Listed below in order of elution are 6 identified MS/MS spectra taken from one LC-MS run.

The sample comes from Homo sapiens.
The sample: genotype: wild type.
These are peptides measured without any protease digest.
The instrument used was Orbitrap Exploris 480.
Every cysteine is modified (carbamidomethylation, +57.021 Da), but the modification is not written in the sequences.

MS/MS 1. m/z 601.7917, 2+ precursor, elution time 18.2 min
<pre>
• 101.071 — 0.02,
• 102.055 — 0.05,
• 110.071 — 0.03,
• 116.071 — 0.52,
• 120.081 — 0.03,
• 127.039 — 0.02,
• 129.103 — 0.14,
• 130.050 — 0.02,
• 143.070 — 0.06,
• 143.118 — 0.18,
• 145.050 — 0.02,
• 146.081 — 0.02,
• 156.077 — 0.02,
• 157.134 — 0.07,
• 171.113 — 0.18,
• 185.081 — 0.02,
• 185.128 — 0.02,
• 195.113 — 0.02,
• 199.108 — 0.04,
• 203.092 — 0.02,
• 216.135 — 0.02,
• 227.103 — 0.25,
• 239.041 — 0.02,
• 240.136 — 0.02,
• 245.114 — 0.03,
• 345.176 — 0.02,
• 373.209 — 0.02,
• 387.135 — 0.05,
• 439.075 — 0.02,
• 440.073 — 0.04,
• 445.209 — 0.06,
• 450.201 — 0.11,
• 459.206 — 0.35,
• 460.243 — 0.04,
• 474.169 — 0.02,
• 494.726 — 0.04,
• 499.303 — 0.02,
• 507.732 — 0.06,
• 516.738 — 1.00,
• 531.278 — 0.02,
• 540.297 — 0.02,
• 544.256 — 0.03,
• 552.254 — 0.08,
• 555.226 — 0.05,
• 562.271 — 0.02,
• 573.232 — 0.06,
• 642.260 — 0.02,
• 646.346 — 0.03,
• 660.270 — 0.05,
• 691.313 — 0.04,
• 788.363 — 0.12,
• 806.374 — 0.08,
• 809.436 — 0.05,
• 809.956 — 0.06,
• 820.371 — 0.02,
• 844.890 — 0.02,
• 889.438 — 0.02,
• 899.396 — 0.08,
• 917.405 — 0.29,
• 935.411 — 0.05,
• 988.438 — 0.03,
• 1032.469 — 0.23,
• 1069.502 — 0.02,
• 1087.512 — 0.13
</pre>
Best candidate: VAPECSVSKEP, 0.99
Precursor error: +3.3 ppm | Backbone bonds with an ion: 9 of 10
Identified fragments:
| m/z | ion |
|---|---|
| 102.055 | immonium E |
| 116.071 | y1 |
| 143.118 | a2 |
| 171.113 | b2 |
| 216.135 | internal SK |
| 227.103 | y2-H2O |
| 245.114 | y2 |
| 345.176 | internal SKE |
| 373.209 | y3 |
| 387.135 | internal PEC |
| 459.206 | y8-H2O^2+ |
| 460.243 | y4 |
| 474.169 | internal PECS |
| 507.732 | y9-H2O^2+ |
| 516.738 | y9^2+ |
| 544.256 | b10^2+ |
| 552.254 | y10^2+ |
| 573.232 | internal PECSV |
| 646.346 | y6 |
| 660.270 | internal PECSVS |
| 788.363 | y7-H2O |
| 806.374 | y7 |
| 917.405 | y8-H2O |
| 935.411 | y8 |
| 1032.469 | y9 |
| 1069.502 | b10-H2O |
| 1087.512 | b10 |

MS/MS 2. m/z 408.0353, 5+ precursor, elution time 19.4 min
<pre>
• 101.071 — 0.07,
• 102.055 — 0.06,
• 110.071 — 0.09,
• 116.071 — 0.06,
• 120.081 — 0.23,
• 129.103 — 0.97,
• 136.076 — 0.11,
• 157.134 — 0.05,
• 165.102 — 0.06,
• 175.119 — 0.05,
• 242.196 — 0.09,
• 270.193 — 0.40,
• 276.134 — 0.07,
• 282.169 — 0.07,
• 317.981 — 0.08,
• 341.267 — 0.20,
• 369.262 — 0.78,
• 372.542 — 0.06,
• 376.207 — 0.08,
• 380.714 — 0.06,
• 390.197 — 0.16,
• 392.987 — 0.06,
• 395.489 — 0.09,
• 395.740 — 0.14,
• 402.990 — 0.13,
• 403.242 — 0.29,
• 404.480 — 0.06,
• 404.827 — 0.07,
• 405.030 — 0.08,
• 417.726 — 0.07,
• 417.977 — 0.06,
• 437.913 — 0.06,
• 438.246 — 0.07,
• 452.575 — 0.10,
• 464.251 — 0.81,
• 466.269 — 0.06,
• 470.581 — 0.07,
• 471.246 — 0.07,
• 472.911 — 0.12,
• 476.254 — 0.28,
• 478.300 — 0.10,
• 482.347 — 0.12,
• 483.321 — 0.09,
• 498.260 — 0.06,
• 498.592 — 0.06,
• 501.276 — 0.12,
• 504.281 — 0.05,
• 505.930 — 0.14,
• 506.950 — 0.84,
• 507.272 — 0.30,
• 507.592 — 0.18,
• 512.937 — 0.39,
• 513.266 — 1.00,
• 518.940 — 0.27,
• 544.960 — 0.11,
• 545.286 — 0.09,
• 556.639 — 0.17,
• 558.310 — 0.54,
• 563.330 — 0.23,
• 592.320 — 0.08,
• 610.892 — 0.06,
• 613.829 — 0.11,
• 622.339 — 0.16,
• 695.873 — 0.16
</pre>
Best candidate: RLVIQDKNKYNTPKYR, 0.99
Precursor error: +3.6 ppm | Backbone bonds with an ion: 9 of 15
Identified fragments:
| m/z | ion |
|---|---|
| 101.071 | immonium Q |
| 136.076 | immonium Y |
| 175.119 | y1 |
| 242.196 | a2 |
| 270.193 | b2 |
| 282.169 | y4^2+ |
| 341.267 | a3 |
| 369.262 | b3 |
| 380.714 | y6-H2O^2+ |
| 437.913 | y10^3+ |
| 438.246 | y10^3+ M+1 |
| 471.246 | y7^2+ |
| 476.254 | y11^3+ |
| 482.347 | b4 |
| 518.940 | y12^3+ |
| 556.639 | y13^3+ |
| 563.330 | y4 |
| 592.320 | y9^2+ |

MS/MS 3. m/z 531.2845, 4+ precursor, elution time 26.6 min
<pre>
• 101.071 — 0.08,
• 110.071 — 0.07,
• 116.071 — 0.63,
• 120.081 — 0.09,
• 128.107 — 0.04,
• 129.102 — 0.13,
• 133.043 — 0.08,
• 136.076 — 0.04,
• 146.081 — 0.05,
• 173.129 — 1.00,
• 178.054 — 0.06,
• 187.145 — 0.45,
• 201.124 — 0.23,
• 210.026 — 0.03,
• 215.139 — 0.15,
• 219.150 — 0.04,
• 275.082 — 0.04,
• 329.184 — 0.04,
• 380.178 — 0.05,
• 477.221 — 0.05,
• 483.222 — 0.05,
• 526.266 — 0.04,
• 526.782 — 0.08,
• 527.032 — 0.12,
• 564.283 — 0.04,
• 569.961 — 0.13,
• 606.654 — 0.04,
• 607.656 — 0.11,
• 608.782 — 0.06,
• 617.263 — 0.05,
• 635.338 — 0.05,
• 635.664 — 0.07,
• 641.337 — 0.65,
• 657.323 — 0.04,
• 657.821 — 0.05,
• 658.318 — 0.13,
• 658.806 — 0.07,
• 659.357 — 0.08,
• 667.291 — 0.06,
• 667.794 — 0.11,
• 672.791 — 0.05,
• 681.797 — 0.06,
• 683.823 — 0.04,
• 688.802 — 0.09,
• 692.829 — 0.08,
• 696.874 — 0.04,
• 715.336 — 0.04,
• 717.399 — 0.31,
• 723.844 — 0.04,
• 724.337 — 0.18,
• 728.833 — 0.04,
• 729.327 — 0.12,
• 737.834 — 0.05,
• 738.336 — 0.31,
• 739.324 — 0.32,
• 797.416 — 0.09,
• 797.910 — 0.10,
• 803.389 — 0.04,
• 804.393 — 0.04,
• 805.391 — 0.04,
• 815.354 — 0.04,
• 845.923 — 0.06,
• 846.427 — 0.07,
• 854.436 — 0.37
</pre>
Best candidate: TVTINCPFKTENAQKRKS, 0.90
Precursor error: +4.2 ppm | Backbone bonds with an ion: 5 of 17
Identified fragments:
| m/z | ion |
|---|---|
| 101.071 | immonium Q |
| 120.081 | immonium F |
| 133.043 | immonium C(cam) |
| 173.129 | a2 |
| 187.145 | internal TI-CO |
| 201.124 | b2 |
| 215.139 | internal TI |
| 275.082 | internal NC |
| 329.184 | internal TIN |
| 526.782 | p-H2O^4+ |
| 527.032 | p-NH3^4+ |
| 569.961 | y14^3+ |
| 607.656 | y15^3+ |
| 641.337 | y16^3+ |
| 717.399 | y12^2+ |
| 797.416 | y13^2+ |
| 797.910 | y13^2+ M+1 |
| 845.923 | y14-NH3^2+ |
| 846.427 | y14-NH3^2+ M+1 |
| 854.436 | y14^2+ |

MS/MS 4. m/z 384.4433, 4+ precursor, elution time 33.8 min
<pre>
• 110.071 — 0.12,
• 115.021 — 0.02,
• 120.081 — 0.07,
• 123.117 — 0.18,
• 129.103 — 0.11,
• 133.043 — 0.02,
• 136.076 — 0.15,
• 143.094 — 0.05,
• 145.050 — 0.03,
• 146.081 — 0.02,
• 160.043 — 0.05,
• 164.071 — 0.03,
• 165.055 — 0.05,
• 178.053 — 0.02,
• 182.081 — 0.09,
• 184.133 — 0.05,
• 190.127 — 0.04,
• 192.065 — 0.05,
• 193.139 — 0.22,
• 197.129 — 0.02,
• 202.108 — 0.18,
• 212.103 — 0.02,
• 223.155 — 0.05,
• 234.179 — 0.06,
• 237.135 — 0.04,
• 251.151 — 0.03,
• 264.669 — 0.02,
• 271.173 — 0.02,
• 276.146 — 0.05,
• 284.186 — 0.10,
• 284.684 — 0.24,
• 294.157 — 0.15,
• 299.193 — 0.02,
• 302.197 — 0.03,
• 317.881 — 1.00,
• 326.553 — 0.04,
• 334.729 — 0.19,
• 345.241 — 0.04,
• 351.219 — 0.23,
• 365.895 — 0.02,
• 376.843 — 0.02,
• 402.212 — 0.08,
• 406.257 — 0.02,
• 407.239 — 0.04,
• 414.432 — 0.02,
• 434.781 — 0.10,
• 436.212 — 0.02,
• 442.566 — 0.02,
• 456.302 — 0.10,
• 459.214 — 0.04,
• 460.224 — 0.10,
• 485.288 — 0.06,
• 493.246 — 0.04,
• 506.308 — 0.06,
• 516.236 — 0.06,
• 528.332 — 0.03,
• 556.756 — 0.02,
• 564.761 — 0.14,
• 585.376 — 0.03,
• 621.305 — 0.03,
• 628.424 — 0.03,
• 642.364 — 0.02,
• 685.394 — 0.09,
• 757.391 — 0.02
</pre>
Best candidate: GVHIPNCDKKGFY, 0.99
Precursor error: +2.8 ppm | Backbone bonds with an ion: 9 of 12
Identified fragments:
| m/z | ion |
|---|---|
| 110.071 | immonium H |
| 120.081 | immonium F |
| 129.103 | a2 |
| 133.043 | immonium C(cam) |
| 136.076 | immonium Y |
| 164.071 | y1-H2O |
| 182.081 | y1 |
| 276.146 | b3-H2O |
| 294.157 | b3 |
| 376.843 | y9^3+ |
| 407.239 | b4 |
| 459.214 | y7^2+ |
| 460.224 | y11^3+ |
| 493.246 | y12^3+ |
| 516.236 | y8^2+ |
| 564.761 | y9^2+ |
| 621.305 | y10^2+ |
| 642.364 | y5 |
| 757.391 | y6 |

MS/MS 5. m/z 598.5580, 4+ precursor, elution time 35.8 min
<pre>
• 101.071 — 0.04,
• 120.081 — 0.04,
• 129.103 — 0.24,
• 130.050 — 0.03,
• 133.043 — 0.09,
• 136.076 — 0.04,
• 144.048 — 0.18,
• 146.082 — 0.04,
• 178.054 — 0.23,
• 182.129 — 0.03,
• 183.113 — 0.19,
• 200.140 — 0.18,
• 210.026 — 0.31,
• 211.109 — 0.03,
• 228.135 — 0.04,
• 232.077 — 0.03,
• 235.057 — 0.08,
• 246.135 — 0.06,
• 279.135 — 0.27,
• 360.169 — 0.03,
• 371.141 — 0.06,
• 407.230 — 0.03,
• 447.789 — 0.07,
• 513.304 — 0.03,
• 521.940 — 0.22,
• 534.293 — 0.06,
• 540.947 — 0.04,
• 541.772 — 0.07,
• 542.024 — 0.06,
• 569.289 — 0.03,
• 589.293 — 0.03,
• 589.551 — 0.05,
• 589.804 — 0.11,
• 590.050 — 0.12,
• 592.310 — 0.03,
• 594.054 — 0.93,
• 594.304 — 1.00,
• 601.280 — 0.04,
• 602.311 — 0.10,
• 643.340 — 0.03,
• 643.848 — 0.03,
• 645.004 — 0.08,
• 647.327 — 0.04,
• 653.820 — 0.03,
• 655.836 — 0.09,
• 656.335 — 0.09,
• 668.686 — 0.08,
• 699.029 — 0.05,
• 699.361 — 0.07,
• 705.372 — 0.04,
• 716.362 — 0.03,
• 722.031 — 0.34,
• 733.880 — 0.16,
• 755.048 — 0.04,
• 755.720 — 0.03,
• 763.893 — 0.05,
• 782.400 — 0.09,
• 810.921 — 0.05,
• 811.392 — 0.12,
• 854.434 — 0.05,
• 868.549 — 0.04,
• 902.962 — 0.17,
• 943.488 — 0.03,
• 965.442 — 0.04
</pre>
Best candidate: QVCAKPSGPGVQDCMKKLKPY, 0.99
Precursor error: +5.0 ppm | Backbone bonds with an ion: 14 of 20
Identified fragments:
| m/z | ion |
|---|---|
| 101.071 | a1 |
| 133.043 | immonium C(cam) |
| 136.076 | immonium Y |
| 200.140 | a2 |
| 211.109 | b2-NH3 |
| 228.135 | b2 |
| 232.077 | internal CA |
| 279.135 | y2 |
| 360.169 | a3 |
| 371.141 | b3-NH3 |
| 407.230 | y3 |
| 521.940 | y13^3+ |
| 534.293 | y8^2+ |
| 540.947 | y14^3+ |
| 541.772 | y19^4+ |
| 542.024 | y19^4+ M+1 |
| 569.289 | b5-H2O |
| 594.054 | p-H2O^4+ |
| 594.304 | p-NH3^4+ |
| 602.311 | y16^3+ |
| 645.004 | y17^3+ |
| 647.327 | y10-NH3^2+ |
| 653.820 | b13-H2O^2+ |
| 655.836 | y10^2+ |
| 656.335 | y10^2+ M+1 |
| 668.686 | y18^3+ |
| 705.372 | y11^2+ |
| 722.031 | y19^3+ |
| 733.880 | y12^2+ |
| 755.048 | y20^3+ |
| 782.400 | y13^2+ |
| 810.921 | y14^2+ |
| 854.434 | y15^2+ |
| 902.962 | y16^2+ |

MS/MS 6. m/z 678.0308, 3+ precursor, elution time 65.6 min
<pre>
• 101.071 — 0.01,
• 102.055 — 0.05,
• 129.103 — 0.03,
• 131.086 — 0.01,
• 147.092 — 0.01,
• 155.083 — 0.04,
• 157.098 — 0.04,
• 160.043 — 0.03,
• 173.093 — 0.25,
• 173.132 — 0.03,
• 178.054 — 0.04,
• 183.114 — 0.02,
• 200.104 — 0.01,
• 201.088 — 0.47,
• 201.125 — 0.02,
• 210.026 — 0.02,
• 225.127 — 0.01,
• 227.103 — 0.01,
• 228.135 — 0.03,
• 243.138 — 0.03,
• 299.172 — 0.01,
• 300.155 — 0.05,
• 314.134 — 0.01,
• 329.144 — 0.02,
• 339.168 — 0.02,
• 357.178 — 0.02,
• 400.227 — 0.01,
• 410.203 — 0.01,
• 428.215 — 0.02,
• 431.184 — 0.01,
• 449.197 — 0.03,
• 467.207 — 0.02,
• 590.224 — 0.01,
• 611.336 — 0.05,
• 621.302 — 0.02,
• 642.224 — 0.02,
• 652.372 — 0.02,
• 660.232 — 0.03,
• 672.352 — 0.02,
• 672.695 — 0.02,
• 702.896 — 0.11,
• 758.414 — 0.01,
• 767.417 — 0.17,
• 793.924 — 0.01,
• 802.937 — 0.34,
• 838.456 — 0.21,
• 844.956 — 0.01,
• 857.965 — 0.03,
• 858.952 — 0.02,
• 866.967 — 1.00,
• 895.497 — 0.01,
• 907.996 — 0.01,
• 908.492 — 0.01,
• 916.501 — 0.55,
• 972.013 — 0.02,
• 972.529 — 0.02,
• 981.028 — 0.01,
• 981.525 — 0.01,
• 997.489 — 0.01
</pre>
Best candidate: AEVGAAETTLTELRRTVQS, 0.90
Precursor error: +5.4 ppm | Backbone bonds with an ion: 8 of 18
Identified fragments:
| m/z | ion |
|---|---|
| 101.071 | immonium Q |
| 102.055 | immonium E |
| 129.103 | internal VG-CO |
| 157.098 | internal VG |
| 173.093 | a2 |
| 183.114 | internal TV-H2O |
| 200.104 | internal GAA |
| 201.088 | b2 |
| 201.125 | internal TV |
| 228.135 | internal VQ |
| 299.172 | internal VGAA |
| 300.155 | b3 |
| 329.144 | internal GAAE |
| 339.168 | b4-H2O |
| 357.178 | b4 |
| 410.203 | b5-H2O |
| 428.215 | b5 |
| 611.336 | y17^3+ |
| 652.372 | y11^2+ |
| 672.352 | p-NH3^3+ |
| 702.896 | y12^2+ |
| 758.414 | y13-H2O^2+ |
| 767.417 | y13^2+ |
| 793.924 | y14-H2O^2+ |
| 802.937 | y14^2+ |
| 838.456 | y15^2+ |
| 857.965 | y16-H2O^2+ |
| 866.967 | y16^2+ |
| 907.996 | y17-NH3^2+ |
| 908.492 | y17-NH3^2+ M+1 |
| 916.501 | y17^2+ |
| 972.013 | y18-H2O^2+ |
| 981.028 | y18^2+ |
| 981.525 | y18^2+ M+1 |